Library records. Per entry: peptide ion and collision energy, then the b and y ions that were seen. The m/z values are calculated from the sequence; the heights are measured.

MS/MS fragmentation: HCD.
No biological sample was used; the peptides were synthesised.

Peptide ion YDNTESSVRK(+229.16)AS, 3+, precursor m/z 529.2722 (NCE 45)
279.0975 39 b2
345.7266 10 y4^2
438.7769 29 y6^2
482.2929 100 y7^2
534.3448 42 y3
546.8141 25 y8^2
597.3380 23 y9^2
654.3595 44 y10^2
711.8729 26 y11^2

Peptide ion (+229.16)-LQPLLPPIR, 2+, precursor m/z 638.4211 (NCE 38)
175.1190 72 y1
241.6579 1 y4^2
288.2030 3 y2
343.2543 83 b1
385.2558 6 y3
471.3128 100 b2
482.3085 55 y4
568.3656 4 b3
595.3926 8 y5
681.4497 42 b4
708.4767 6 y6
794.5338 48 b5
805.5294 65 y7
933.5880 22 y8
1101.7234 3 b8

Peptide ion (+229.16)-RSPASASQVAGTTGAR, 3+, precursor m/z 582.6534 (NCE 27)
175.1190 8 y1
237.1553 7 b2^2
303.1775 4 y3
321.2003 4 b4^2
364.7163 4 b5^2
366.7036 2 y8^2
400.2348 8 b6^2
404.2252 4 y4
430.7329 2 y9^2
443.7508 19 b7^2
474.2489 2 y10^2
505.2729 6 y5
507.7801 72 b8^2
557.3143 100 b9^2
562.2944 42 y6
592.8329 58 b10^2
621.3436 10 b11^2
633.3315 59 y7
671.8674 5 b12^2
722.3913 3 b13^2
732.3999 18 y8
750.9020 3 b14^2
786.4206 7 b15^2
799.4623 2 b6
860.4584 3 y9
886.4944 2 b7
947.4905 2 y10
1014.5530 4 b8
1273.6495 1 y14

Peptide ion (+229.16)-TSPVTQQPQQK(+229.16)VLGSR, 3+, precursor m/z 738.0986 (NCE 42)
175.1190 35 y1
262.1510 5 y2
319.1725 23 y3
331.2179 54 b1
418.2499 100 b2
432.2565 21 y4
444.7950 3 y6^2
508.8243 4 y7^2
515.3027 5 b3
531.3250 15 y5
614.3711 65 b4
621.3800 30 y9^2
685.4093 3 y10^2
715.4188 33 b5
749.4386 1 y11^2
799.9624 5 y12^2
841.4855 4 b11^2
843.4774 19 b6
849.4966 2 y13^2
888.5828 5 y6
898.0230 6 y14^2
941.5390 4 y15^2
971.5359 12 b7
1016.6414 5 y7
1019.5885 4 b15^2
1144.7000 4 y8
1241.7527 33 y9
1324.7058 2 b10
1369.8113 4 y10
1497.8699 2 y11
1598.9176 2 y12

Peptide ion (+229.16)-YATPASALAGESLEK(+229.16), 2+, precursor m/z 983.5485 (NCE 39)
376.2757 67 y1
393.2336 76 b1
464.2707 100 b2
505.3183 28 y2
565.3184 90 b3
618.4024 15 y3
705.4344 41 y4
733.4082 14 b5
820.4402 20 b6
834.4770 9 y5
891.4774 59 b7
962.5356 35 y7
1004.5614 16 b8
1075.5985 30 b9
1132.6200 5 b10
1146.6567 11 y9
1233.6888 15 y10
1261.6626 8 b11
1304.7260 6 y11
1348.6946 4 b12
1401.7787 42 y12
1461.7787 4 b13
1502.8263 6 y13
1573.8635 6 y14

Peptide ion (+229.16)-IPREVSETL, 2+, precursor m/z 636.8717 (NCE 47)
132.1019 15 y1
233.1496 18 y2
343.2543 100 b1
363.2290 11 b4^2
412.7632 2 b5^2
440.3070 4 b2
456.2792 4 b6^2
520.8005 7 b7^2
571.3243 2 b8^2
596.4081 1 b3
725.4507 2 b4
833.4363 1 y7
911.5512 2 b6
930.4891 17 y8

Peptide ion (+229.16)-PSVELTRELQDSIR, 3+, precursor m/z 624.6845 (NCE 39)
175.1190 100 y1
288.2030 10 y2
375.2350 93 y3
414.2550 14 b2
490.2620 13 y4
506.8031 9 b7^2
508.7778 3 y8^2
513.3234 22 b3
559.3016 4 y9^2
571.3243 10 b8^2
615.8437 23 y10^2
618.3206 16 y5
627.8664 11 b9^2
642.3660 52 b4
680.3650 3 y11^2
691.8957 10 b10^2
731.4046 16 y6
749.4092 69 b11^2
755.4501 11 b5
773.4152 5 y13^2
792.9252 25 b12^2
849.4672 15 b13^2
856.4977 12 b6
860.4472 20 y7

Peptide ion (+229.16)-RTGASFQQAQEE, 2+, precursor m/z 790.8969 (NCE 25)
148.0604 4 y1
277.1030 9 y2
386.2713 6 b1
405.1616 7 y3
476.1987 3 y4
489.2719 7 b7^2
553.3012 22 b8^2
588.8198 20 b9^2
604.2573 3 y5
615.3776 4 b4
652.8491 69 b10^2
717.3704 100 b11^2
849.4780 6 b6
977.5366 8 b7
1105.5952 9 b8
1176.6323 8 b9
1195.5226 3 y11

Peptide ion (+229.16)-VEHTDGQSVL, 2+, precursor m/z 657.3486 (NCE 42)
132.1019 4 y1
231.1703 6 y2
329.2386 23 b1
406.2110 89 b5^2
434.7217 71 b6^2
458.2812 100 b2
498.7510 37 b7^2
542.2670 13 b8^2
595.3401 62 b3
696.3878 14 b4
811.4147 27 b5
868.4362 22 b6
996.4948 7 b7

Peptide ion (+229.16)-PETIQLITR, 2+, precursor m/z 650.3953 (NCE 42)
175.1190 100 y1
276.1666 19 y2
389.2507 31 y3
456.2656 58 b2
487.2875 2 y8^2
502.3347 7 y4
557.3132 42 b3
630.3933 7 y5
670.3973 37 b4
743.4774 7 y6
798.4559 60 b5
844.5251 15 y7
911.5400 20 b6
973.5677 6 y8
1024.6240 4 b7

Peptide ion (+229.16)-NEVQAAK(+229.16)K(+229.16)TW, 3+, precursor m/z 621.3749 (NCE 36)
205.0972 5 y1
344.2131 36 b1
473.2557 100 b2
510.8340 9 y4^2
546.3525 16 y5^2
572.3242 53 b3
581.8711 28 y6^2
600.3611 27 b7^2
645.9003 27 y7^2
663.4027 38 y3
695.4346 42 y8^2
700.3827 61 b4
759.9559 54 y9^2
771.4199 41 b5
829.5139 5 b9^2
842.4570 26 b6
1020.6606 14 y4
1091.6978 20 y5
1162.7349 18 y6
1290.7935 13 y7

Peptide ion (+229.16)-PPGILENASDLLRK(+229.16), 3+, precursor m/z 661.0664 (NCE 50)
266.6920 3 y2^2
327.2230 9 b1
376.2757 100 y1
379.7761 18 y4^2
481.2972 72 b3
532.3768 7 y2
573.3456 3 y8^2
594.3813 87 b4
645.4609 6 y3
707.4653 30 b5
758.5450 35 y4
836.5079 20 b6
873.5719 5 y5
950.5508 8 b7
960.6039 6 y6
1031.6411 9 y7
1145.6840 11 y8
1223.6470 7 b10
1274.7266 6 y9
1387.8107 6 y10
1557.9161 3 y12
1654.9690 6 y13